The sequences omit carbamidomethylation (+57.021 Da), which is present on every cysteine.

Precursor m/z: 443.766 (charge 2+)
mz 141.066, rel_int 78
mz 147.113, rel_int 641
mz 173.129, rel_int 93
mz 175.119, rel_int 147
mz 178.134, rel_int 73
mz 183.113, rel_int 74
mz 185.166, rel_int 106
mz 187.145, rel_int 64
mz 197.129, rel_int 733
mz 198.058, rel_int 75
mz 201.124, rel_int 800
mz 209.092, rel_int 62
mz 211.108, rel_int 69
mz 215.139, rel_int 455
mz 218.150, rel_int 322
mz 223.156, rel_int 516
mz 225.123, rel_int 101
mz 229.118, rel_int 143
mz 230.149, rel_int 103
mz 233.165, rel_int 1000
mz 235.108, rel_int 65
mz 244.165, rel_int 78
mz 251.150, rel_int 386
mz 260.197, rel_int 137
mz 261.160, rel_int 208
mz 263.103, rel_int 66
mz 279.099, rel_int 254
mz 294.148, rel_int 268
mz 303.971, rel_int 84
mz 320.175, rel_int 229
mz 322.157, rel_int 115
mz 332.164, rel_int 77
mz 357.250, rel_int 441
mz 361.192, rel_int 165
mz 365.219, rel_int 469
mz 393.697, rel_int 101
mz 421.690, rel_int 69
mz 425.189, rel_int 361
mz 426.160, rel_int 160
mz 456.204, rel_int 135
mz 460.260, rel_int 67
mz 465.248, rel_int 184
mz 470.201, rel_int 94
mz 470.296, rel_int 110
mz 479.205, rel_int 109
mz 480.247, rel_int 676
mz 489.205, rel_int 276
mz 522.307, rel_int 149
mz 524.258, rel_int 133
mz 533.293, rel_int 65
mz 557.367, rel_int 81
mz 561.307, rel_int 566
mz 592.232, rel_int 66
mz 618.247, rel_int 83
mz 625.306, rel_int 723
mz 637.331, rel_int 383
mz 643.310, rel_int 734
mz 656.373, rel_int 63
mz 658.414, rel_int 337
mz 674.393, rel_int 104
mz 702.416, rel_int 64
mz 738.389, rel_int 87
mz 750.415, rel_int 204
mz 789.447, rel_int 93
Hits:
1. DLTTVPLK (prob. 98%)
Modifications: none
Formula: C40H71N9O13
Calculated monoisotopic mass: 885.5171 Da
Matched intensity: 18%
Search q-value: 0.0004
Taxon: Bos taurus
Peaks accounted for: 201.124 a2 | 147.113 y1 | 357.250 y3 | 658.414 y6 | 229.118 b2 | 260.197 y2 | 557.367 y5 | 211.108 b2-18

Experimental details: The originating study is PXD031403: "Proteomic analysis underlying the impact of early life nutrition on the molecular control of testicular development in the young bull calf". Taxon: Bos taurus. Recorded for this sample: material: testes parenchyma. Digestion: trypsin. Fragment spectra were generated by HCD and measured on Q Exactive.